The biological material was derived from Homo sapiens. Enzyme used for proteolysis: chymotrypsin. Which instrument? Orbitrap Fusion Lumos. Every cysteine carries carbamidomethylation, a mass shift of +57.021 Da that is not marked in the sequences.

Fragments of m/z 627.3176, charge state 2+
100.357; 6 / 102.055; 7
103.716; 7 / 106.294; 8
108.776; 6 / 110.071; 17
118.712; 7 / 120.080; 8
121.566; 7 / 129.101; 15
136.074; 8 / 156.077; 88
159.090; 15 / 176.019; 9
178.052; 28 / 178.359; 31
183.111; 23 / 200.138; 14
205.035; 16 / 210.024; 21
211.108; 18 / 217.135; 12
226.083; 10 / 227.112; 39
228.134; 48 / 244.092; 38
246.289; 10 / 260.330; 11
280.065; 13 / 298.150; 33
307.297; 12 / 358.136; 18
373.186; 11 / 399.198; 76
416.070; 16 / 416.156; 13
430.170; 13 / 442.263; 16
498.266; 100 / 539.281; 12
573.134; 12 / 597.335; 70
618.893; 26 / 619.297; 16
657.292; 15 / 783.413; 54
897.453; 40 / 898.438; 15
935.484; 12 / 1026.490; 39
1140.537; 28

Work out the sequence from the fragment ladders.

Converting the precursor at m/z 627.3176 (2+) to neutral mass gives 1252.621 Da.

We read the y series from the C-terminus, starting from water plus a proton (19.018):
y1 156.077: +137.059 = H
y2 227.112: +71.035 = A
y3 298.150: +71.038 = A
y4 399.198: +101.048 = T
y5 498.266: +99.068 = V
y6 597.335: +99.069 = V
y7 783.413: +186.078 = W
y8 897.453: +114.040 = N
y9 1026.490: +129.037 = E
y10 1140.537: +114.047 = N
From the last y ion to the whole peptide (MH+): 113.09 = L/I

Start at 1.007 (a proton) and follow the b series from the N-terminus:
b2 228.134: +227.127 = a gap consistent with A + R, or L/I + N, or Q + V
b 657.292: +429.158 = an unassigned stretch

The matched peptide is INENWVVTAAH, calculated mass 1252.620 Da. The steps do not tell L from I, so the letters chosen there are not shown by the ladders.

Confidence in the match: very high, 99%
Peaks accounted for: 102.055 imm(E) | 110.071 imm(H) | 156.077 y1 | 159.090 imm(W) | 200.138 a2 | 211.108 b2-NH3 | 226.083 internal NE-H2O | 227.112 y2 | 228.134 b2 | 244.092 internal NE | 298.150 y3 | 358.136 internal NEN | 399.198 y4 | 430.170 internal ENW | 498.266 y5 | 597.335 y6 | 657.292 b5 | 783.413 y7 | 897.453 y8 | 1026.490 y9 | 1140.537 y10